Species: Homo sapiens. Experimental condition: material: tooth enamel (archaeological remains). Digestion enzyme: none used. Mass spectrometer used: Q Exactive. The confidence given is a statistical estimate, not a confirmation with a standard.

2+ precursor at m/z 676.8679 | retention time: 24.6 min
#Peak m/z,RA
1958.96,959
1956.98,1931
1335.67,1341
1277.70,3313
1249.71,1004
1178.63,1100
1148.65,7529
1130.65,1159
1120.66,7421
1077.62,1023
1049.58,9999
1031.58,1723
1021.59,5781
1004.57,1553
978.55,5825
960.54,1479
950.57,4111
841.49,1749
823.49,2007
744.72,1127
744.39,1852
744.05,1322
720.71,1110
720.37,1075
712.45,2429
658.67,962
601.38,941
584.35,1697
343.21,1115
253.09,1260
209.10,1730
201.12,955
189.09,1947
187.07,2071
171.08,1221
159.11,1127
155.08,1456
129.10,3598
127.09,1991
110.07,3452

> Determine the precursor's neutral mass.
The m/z less the proton mass (1.00728), all multiplied by 2, is 1351.721 Da.

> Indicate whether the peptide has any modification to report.
No reportable modification.

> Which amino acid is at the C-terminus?
Glycine [G].

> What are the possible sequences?
SVRQLKEHAVEG, 99%

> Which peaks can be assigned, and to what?
110.07 imm. H; 159.11 a(2); 187.07 y(2)-H2O; 209.10 internal-HA; 343.21 b(3); 584.35 b(5); 712.45 b(6); 841.49 b(7); 960.54 b(8)-H2O; 978.55 b(8); 1021.59 a(9); 1031.58 b(9)-H2O; 1049.58 b(9); 1120.66 a(10); 1130.65 b(10)-H2O; 1148.65 b(10); 1277.70 b(11)

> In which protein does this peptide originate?
Alpha-2-HS-glycoprotein (AHSG, P02765), residues 101 to 112.

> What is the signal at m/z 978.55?
m/z 978.55, ion b(8), the first 8 residues (SVRQLKEH), charge 1+.